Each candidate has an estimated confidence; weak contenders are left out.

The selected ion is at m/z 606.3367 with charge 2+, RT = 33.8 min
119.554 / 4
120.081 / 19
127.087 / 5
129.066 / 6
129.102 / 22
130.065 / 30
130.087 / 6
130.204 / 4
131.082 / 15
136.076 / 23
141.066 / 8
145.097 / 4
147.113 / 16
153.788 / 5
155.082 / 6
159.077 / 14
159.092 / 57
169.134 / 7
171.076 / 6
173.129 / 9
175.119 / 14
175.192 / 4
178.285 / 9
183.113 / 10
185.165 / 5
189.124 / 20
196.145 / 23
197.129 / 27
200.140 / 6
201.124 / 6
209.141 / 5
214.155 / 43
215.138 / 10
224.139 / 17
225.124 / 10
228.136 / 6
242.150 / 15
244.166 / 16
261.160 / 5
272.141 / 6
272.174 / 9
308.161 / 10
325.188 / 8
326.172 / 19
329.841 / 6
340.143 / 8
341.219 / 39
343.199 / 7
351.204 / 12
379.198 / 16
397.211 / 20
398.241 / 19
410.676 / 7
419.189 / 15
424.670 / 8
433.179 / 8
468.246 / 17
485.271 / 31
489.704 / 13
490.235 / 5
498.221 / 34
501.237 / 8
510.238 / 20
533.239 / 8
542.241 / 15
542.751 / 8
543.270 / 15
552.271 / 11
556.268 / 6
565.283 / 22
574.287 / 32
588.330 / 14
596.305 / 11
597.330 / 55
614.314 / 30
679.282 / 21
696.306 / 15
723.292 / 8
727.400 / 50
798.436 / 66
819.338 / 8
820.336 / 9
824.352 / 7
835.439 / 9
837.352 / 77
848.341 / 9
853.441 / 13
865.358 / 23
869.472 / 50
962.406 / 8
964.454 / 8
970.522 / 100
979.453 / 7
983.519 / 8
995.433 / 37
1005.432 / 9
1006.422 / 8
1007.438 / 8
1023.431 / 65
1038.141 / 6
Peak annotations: y1 at 147.113, y2 at 244.166, y3 at 341.219, y4 at 398.241, y6 at 614.314, y8 at 798.436, y9 at 869.472, y10 at 970.522, b2 at 242.150, b3 at 343.199, b5 at 485.271, b7 at 727.400, y1-H2O at 129.102, y1-NH3 at 130.087, y6-H2O at 596.305, b2-H2O at 224.139, b2-NH3 at 225.124, b3-H2O at 325.188, b3-NH3 at 326.172, b4-NH3 at 397.211, b5-NH3 at 468.246, b9-H2O at 853.441, a2 at 214.155, p-H2O^2+ at 597.330
Sequence: QLTAALESGPPK
Probability correct: 0.99
Also possible: none in contention
Molecular formula: C53H90N14O18 | Mass error: +2.6 ppm | Cleavages seen: 10 of 11 | Observed mass: 1210.659 Da | Order taken from the database: Q1-L2

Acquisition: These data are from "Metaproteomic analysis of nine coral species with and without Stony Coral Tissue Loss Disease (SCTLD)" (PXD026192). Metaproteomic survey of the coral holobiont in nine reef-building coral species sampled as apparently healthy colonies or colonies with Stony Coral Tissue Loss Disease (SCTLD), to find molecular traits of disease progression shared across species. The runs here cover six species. Conditions of this sample: organism: Colpophyllia natans; material: coral nubbin (tissue with skeleton). The proteins underwent trypsin digestion. The measurements were made on Orbitrap Fusion Lumos.